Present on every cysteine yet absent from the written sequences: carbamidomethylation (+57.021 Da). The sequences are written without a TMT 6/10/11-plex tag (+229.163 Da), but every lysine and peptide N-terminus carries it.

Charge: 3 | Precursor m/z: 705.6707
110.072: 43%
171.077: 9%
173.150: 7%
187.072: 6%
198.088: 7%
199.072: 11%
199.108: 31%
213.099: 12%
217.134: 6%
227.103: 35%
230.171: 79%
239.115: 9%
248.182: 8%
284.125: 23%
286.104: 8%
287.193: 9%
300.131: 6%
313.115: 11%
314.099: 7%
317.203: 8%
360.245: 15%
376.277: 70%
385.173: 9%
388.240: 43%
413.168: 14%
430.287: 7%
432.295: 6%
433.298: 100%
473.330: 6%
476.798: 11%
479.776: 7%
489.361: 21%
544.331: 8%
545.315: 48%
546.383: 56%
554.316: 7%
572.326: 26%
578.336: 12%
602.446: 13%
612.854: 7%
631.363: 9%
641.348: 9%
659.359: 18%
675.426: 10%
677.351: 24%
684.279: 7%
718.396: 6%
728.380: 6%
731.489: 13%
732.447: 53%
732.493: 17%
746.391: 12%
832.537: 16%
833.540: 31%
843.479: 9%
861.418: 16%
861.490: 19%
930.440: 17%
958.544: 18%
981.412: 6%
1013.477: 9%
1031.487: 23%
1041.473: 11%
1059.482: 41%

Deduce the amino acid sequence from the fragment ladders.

Precursor: m/z 705.6707; charge: 3+; neutral mass: 2113.990 Da.

We read the y series from the C-terminus, starting from water plus a proton (19.018):
y1 376.277: +357.259 = K(+229.16)
y2 433.298: +57.021 = G
y3 546.383: +113.085 = L/I
y4 675.426: +129.043 = E
y5 732.447: +57.021 = G
y6 861.490: +129.043 = E
y7 958.544: +97.054 = P
Mass difference, last y ion to MH+: 1156.45 = a gap of unknown composition

With a proton (1.007) as the starting point, the b ladder from the N-terminus reads:
b1 287.193: +286.186 = G with the terminal +229.16
b2 388.240: +101.047 = T
b4 572.326: +184.086 = a gap that fits P + S (order open)
b5 659.359: +87.033 = S
b6 746.391: +87.032 = S
b7 861.418: +115.027 = D

From b 861.418, y 958.544 and the neutral mass: 296.04 = a gap of unknown composition

These steps get as far as GT[184.086 Da]SSD[296.04 Da]PEGELGK, leaving the gaps open. Each L may be isoleucine.

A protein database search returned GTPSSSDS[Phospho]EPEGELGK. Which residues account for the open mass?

PS accounts for the 184.086 gap (calc. 184.085).
S[Phospho]E accounts for the 296.04 gap (calc. 296.041).
The peptide's calculated mass is 2113.982 Da.

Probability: 99%
Peak annotations: internal EG at 187.072, internal TP at 199.108, internal EP at 227.103, whole tag at 230.171, internal PEG at 284.125, b1 at 287.193, a2 at 360.245, y1 at 376.277, b2 at 388.240, internal EPEG at 413.168, y2 at 433.298, y7++ at 479.776, a4 at 544.331, y3 at 546.383, b4-H2O at 554.316, b4 at 572.326, a5 at 631.363, b5-H2O at 641.348, b5 at 659.359, y4 at 675.426, a6 at 718.396, b6-H2O at 728.380, y5 at 732.447, b6 at 746.391, y6-H2O at 843.479, b7 at 861.418, y6 at 861.490, b8-H3PO4 at 930.440, y7 at 958.544, b9-H3PO4 at 1059.482